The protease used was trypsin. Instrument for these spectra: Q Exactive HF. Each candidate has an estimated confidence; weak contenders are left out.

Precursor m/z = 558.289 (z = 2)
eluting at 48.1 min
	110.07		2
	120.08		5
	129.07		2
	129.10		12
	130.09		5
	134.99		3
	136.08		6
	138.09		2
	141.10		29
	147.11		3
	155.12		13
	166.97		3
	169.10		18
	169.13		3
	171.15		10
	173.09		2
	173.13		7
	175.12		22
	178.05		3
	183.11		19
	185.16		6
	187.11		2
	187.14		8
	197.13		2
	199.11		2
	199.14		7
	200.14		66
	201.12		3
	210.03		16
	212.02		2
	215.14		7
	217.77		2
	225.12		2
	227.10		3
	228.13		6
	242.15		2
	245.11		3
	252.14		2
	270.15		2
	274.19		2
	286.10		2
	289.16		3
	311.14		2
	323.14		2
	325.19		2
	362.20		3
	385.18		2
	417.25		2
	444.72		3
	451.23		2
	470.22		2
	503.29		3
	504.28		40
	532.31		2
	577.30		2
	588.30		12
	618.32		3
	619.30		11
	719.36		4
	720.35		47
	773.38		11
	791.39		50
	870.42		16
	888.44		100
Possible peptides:
- NLPATDSIQ[Deamidated]R [confident]
Modified residues: deamidation on Q9 | Formula: C46H78N14O18 | Theoretical neutral mass: 1114.5619 Da | Intensity explained: 71% | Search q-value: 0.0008 | Measured neutral mass: 1114.563 Da
Ions assigned: internal-PA-CO at 141.10 | internal-PA at 169.10 | internal-AT at 173.09 | internal-SI-CO at 173.13 | y1 at 175.12 | internal-SI-H2O at 183.11 | a2 at 200.14 | internal-SI at 201.12 | b2 at 228.13 | internal-PAT-H2O at 252.14 | internal-PAT at 270.15 | b3 at 325.19 | y3 at 417.25 | y8++ at 444.72 | y4 at 504.28 | y5 at 619.30 | y6 at 720.35 | y7-H2O at 773.38 | y7 at 791.39 | y8-H2O at 870.42 | y8 at 888.44